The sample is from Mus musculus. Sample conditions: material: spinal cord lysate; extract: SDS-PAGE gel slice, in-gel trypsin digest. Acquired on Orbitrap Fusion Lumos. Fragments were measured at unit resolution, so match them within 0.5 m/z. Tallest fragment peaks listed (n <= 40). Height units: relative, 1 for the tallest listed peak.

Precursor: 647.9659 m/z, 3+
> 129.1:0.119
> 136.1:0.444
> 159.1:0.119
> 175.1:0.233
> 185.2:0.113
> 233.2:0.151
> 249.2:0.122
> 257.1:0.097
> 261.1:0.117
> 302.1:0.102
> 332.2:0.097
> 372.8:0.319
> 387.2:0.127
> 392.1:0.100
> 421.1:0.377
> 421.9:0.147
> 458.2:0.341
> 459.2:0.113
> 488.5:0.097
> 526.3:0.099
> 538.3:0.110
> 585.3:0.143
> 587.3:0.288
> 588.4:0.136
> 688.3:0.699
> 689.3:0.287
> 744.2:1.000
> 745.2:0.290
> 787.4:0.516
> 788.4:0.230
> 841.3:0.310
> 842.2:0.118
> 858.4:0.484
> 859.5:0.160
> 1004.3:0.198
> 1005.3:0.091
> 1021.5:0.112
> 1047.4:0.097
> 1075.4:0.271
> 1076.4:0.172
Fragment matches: 175.1 [y1 +R]; 387.2 [y3 +IV]; 458.2 [y4 +A]; 587.3 [y5 +E]; 688.3 [y6 +T]; 787.4 [y7 +V]; 858.4 [y8 +A]; 526.3 [b5]; 744.2 [b7 +CD]; 372.8 [b7^2+]; 841.3 [b8 +P]; 421.1 [b8^2+]; 257.1 [y2-17]; 129.1 [a1]; 459.2 [y4 isotope]; 588.4 [y5 isotope]; 689.3 [y6 isotope]; 745.2 [b7 isotope]; 788.4 [y7 isotope]; 842.2 [b8 isotope]; 859.5 [y8 isotope]
Potential peptides:
1) RPSANCDPY(+79.97)AVTEAIVR [80%]
2) RPSANCDPYAVT(+79.97)EAIVR [15%]
Source protein: Glutamine synthetase (Glul, P15105)
Location: 341-357
Measured neutral mass: 1940.876 Da